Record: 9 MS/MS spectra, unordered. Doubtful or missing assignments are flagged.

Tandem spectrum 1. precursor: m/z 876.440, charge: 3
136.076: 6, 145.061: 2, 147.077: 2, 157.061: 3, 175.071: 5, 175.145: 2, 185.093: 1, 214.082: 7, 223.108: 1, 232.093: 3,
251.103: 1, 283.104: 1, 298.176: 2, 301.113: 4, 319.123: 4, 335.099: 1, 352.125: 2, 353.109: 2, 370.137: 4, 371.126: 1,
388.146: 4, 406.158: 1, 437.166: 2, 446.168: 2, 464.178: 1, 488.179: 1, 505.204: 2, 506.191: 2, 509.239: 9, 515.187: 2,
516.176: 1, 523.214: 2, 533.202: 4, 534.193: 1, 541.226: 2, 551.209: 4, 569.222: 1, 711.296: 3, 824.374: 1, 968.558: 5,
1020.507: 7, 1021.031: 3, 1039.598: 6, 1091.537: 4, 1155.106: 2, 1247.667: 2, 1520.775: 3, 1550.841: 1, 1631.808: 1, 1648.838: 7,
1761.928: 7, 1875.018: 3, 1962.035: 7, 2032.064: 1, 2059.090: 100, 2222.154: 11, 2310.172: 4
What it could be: no reliable match

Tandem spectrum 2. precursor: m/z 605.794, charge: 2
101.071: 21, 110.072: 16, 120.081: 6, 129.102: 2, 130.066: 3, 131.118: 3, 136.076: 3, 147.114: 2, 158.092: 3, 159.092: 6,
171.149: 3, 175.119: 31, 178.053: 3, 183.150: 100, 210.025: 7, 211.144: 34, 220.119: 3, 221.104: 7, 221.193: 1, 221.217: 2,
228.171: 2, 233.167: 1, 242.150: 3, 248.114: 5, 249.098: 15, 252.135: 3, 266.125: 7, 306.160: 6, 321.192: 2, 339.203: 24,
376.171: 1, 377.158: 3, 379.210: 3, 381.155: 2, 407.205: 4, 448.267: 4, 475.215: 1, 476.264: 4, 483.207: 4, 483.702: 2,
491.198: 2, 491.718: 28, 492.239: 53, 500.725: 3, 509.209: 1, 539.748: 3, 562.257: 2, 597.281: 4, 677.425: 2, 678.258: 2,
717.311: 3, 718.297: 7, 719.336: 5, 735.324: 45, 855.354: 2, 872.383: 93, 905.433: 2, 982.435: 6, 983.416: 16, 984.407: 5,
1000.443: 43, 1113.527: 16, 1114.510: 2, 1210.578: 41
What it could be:
1. PIQHQDWMR: almost certain, 99%
Bonds covered: 7 of 8
Identified fragments: 175.119 -> y1, 306.160 -> y2, 492.239 -> y3, 735.324 -> y5, 872.383 -> y6, 1000.443 -> y7, 500.725 -> y7 2+, 1113.527 -> y8, 211.144 -> b2, 339.203 -> b3, 476.264 -> b4, 905.433 -> b7, 158.092 -> y1-NH3, 475.215 -> y3-NH3, 717.311 -> y5-H2O, 718.297 -> y5-NH3, 855.354 -> y6-NH3, 982.435 -> y7-H2O, 983.416 -> y7-NH3, 491.718 -> y7-H2O 2+, 321.192 -> b3-H2O, 183.150 -> a2, 448.267 -> a4, 597.281 -> precursor-NH3 2+, 1210.578 -> precursor, 242.150 -> internal IQ, 266.125 -> internal QH, 379.210 -> internal IQH, 381.155 -> internal HQD, 509.209 -> internal QHQD, 101.071 -> Q immonium, 110.072 -> H immonium, 159.092 -> W immonium

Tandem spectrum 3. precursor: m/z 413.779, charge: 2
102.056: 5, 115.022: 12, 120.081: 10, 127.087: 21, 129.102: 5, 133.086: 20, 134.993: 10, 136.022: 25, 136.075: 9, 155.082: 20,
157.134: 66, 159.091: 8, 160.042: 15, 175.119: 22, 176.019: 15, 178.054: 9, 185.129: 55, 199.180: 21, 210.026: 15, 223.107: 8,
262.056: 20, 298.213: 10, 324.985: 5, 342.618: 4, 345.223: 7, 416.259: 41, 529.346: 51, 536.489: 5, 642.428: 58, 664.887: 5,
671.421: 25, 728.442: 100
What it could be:
1. ALLLAGIR: highly likely, 85%
Bonds covered: 5 of 7
Identified fragments: 175.119 -> y1, 345.223 -> y3, 416.259 -> y4, 529.346 -> y5, 642.428 -> y6, 185.129 -> b2, 298.213 -> b3, 157.134 -> a2

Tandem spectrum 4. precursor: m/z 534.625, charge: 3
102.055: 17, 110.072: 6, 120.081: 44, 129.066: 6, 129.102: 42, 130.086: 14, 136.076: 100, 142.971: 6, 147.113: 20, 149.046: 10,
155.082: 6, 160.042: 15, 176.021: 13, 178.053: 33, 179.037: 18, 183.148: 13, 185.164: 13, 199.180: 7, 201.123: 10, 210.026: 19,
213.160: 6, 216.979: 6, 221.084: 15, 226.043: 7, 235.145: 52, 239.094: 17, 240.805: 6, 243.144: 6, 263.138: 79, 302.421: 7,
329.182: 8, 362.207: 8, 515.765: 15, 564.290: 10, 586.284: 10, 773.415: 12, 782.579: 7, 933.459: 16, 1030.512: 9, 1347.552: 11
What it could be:
1. VYVLPPPAEEMTKK: highly likely, 90%
Bonds covered: 6 of 13
Identified fragments: 147.113 -> y1, 933.459 -> y8, 1030.512 -> y9, 515.765 -> y9 2+, 564.290 -> y10 2+, 263.138 -> b2, 362.207 -> b3, 129.102 -> y1-H2O, 130.086 -> y1-NH3, 235.145 -> a2, 185.164 -> internal VL-CO, 213.160 -> internal VL, 102.055 -> E immonium, 136.076 -> Y immonium

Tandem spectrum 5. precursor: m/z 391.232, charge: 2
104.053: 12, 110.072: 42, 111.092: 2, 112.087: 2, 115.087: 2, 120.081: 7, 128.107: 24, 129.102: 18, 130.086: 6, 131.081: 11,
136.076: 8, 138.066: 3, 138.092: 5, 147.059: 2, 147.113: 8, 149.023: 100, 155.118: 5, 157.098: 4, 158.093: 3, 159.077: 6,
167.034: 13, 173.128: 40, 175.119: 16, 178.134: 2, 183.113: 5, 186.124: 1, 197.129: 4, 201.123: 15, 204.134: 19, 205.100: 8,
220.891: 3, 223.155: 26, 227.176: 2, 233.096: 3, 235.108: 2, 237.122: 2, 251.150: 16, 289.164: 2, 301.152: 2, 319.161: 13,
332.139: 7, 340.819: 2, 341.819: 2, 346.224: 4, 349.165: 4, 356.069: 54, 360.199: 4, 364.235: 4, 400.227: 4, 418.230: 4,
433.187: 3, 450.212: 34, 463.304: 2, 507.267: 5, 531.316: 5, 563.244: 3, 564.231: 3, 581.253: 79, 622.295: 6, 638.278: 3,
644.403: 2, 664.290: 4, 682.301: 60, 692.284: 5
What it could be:
1. HLLVSNV: about even, 45%
Identified fragments: 319.161 -> y3, 418.230 -> y4, 531.316 -> y5, 644.403 -> y6, 251.150 -> b2, 364.235 -> b3, 463.304 -> b4, 301.152 -> y3-H2O, 346.224 -> b3-H2O, 223.155 -> a2, 110.072 -> H immonium

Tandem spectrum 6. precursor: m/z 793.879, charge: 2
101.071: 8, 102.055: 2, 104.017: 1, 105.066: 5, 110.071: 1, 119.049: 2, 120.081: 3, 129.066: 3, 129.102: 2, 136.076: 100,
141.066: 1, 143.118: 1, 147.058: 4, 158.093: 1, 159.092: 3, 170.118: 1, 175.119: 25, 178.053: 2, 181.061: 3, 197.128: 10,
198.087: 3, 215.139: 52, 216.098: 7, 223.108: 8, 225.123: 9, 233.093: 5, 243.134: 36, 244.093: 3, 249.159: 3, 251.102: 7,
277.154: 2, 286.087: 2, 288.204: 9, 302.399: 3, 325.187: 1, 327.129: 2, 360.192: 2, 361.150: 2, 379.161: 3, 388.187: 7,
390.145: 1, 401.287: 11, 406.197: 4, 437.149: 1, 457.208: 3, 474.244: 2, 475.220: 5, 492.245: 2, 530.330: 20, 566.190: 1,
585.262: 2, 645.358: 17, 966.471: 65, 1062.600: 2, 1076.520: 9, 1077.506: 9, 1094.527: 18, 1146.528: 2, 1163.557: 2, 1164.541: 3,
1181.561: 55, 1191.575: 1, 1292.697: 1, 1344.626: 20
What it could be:
1. ELYSQC(pam)FDELIR: more likely than not, 75%
Identified fragments: 175.119 -> y1, 288.204 -> y2, 401.287 -> y3, 530.330 -> y4, 645.358 -> y5, 966.471 -> y7, 1094.527 -> y8, 1181.561 -> y9, 1344.626 -> y10, 243.134 -> b2, 406.197 -> b3, 158.093 -> y1-NH3, 1076.520 -> y8-H2O, 1077.506 -> y8-NH3, 1163.557 -> y9-H2O, 1164.541 -> y9-NH3, 225.123 -> b2-H2O, 388.187 -> b3-H2O, 475.220 -> b4-H2O, 102.055 -> a1, 215.139 -> a2, 198.087 -> internal SQ-H2O, 216.098 -> internal SQ, 223.108 -> internal YS-CO, 233.093 -> internal YS-H2O, 249.159 -> internal LY-CO, 251.102 -> internal YS, 277.154 -> internal LY, 361.150 -> internal YSQ-H2O, 379.161 -> internal YSQ, 390.145 -> internal SQC(pam), 437.149 -> internal C(pam)FD, 492.245 -> internal LYSQ, 566.190 -> internal C(pam)FDE, 101.071 -> Q immonium, 120.081 -> F immonium, 136.076 -> Y immonium

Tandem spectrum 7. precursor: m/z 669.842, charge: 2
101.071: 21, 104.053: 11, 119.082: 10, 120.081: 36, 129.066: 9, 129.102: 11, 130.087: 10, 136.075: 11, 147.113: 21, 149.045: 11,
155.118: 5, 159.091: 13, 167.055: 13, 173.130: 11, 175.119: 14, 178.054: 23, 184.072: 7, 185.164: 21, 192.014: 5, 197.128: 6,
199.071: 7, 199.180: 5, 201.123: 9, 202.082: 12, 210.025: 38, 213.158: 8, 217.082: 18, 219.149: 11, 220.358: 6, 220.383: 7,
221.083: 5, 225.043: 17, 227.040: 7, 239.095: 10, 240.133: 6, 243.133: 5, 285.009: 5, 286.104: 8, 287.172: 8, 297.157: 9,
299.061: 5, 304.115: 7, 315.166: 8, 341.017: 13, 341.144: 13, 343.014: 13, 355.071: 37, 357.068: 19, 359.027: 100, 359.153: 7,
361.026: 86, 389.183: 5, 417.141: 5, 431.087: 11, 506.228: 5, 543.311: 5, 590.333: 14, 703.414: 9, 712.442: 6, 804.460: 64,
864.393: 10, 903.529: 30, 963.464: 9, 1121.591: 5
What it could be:
1. SNSM(ox)VTLGC(pam)LVK: more likely than not, 70%
Identified fragments: 147.113 -> y1, 590.333 -> y5, 703.414 -> y6, 804.460 -> y7, 903.529 -> y8, 202.082 -> b2, 129.102 -> y1-H2O, 130.087 -> y1-NH3, 184.072 -> b2-H2O, 104.053 -> M immonium

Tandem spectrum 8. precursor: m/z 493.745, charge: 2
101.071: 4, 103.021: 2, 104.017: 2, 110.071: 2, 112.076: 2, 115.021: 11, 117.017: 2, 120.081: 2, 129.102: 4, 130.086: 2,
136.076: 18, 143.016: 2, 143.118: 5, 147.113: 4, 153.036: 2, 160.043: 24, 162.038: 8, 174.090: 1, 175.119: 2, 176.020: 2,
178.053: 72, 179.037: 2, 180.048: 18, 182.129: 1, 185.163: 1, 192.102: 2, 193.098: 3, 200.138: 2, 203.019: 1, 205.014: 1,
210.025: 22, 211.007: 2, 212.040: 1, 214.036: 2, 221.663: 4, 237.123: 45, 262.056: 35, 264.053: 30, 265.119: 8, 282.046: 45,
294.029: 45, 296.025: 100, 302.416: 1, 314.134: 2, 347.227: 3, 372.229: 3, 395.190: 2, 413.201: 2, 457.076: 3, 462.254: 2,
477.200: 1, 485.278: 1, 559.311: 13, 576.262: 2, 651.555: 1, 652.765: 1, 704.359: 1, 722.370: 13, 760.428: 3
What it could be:
1. TYYPDTVK: highly likely, 85%
Bonds covered: 5 of 7
Identified fragments: 147.113 -> y1, 347.227 -> y3, 462.254 -> y4, 559.311 -> y5, 722.370 -> y6, 265.119 -> b2, 129.102 -> y1-H2O, 130.086 -> y1-NH3, 704.359 -> y6-H2O, 237.123 -> a2, 136.076 -> Y immonium

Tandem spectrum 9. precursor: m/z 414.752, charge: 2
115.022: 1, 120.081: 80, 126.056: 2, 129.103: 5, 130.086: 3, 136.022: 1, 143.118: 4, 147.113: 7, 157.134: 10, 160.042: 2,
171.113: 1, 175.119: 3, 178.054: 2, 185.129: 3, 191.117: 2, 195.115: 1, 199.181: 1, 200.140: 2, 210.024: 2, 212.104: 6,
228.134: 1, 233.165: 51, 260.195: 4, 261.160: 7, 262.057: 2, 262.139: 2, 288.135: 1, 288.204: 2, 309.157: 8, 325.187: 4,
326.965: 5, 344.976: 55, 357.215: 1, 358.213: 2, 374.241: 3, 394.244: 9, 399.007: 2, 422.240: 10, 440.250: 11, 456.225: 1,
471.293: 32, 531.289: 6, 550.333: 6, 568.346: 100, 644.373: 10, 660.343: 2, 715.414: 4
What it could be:
1. IFPPNIK: almost certain, 99%
Bonds covered: 6 of 6
Identified fragments: 147.113 -> y1, 260.195 -> y2, 374.241 -> y3, 471.293 -> y4, 568.346 -> y5, 715.414 -> y6, 261.160 -> b2, 358.213 -> b3, 129.103 -> y1-H2O, 130.086 -> y1-NH3, 357.215 -> y3-NH3, 233.165 -> a2, 200.140 -> internal NI-CO, 212.104 -> internal PN, 228.134 -> internal NI, 309.157 -> internal PPN, 325.187 -> internal PNI, 422.240 -> internal PPNI, 456.225 -> internal FPPN, 120.081 -> F immonium

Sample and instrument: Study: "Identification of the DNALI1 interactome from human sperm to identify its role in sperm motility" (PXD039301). This sample is of Homo sapiens origin. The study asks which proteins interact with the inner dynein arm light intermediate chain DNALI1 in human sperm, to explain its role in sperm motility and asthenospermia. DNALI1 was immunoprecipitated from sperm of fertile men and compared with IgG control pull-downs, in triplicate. The sample was digested using trypsin. The data come from Orbitrap Fusion. Charge deconvolution was applied to those fragments whose charge was readable.